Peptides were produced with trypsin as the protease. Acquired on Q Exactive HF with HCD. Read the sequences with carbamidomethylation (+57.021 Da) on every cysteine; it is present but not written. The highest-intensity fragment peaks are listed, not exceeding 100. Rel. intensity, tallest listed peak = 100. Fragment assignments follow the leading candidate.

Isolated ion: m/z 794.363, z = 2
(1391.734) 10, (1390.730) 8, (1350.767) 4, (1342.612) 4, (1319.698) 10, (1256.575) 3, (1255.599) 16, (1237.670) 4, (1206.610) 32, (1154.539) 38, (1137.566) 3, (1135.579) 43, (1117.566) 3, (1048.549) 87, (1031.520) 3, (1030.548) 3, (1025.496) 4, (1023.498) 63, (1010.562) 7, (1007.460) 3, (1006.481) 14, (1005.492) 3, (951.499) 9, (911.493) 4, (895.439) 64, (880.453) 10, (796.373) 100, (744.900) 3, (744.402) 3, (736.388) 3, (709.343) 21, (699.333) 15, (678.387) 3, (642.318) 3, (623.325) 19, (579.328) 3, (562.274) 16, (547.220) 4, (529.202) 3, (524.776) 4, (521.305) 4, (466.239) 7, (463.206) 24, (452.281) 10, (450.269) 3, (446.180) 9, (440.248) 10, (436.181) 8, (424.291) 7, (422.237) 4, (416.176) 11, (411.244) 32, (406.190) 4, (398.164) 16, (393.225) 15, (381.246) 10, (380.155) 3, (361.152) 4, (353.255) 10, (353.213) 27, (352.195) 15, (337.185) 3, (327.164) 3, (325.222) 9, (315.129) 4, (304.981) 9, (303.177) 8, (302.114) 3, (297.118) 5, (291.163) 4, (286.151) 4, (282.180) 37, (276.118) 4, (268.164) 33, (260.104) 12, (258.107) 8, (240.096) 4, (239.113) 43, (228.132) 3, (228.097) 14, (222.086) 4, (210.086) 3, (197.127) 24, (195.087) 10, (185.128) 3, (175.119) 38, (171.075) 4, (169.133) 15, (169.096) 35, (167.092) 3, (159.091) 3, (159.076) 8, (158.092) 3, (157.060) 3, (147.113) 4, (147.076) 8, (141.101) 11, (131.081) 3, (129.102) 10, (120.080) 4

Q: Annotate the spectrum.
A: 175.119 -> y1; 303.177 -> y2; 463.206 -> y3; 562.274 -> y4; 709.343 -> y5; 796.373 -> y6; 895.439 -> y7; 1023.498 -> y8; 1154.539 -> y9; 1342.612 -> y11; 159.076 -> b2; 158.092 -> y1-NH3; 286.151 -> y2-NH3; 446.180 -> y3-NH3; 1005.492 -> y8-H2O; 1006.481 -> y8-NH3; 228.097 -> b3-H2O; 315.129 -> b4-H2O; 416.176 -> b5-H2O; 547.220 -> b6-H2O; 131.081 -> a2; 258.107 -> internal SST-H2O; 276.118 -> internal SST; 361.152 -> internal TMQ; 120.080 -> F immonium

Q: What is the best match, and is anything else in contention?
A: ASSSTMQVSFVCQR [confident, 99%]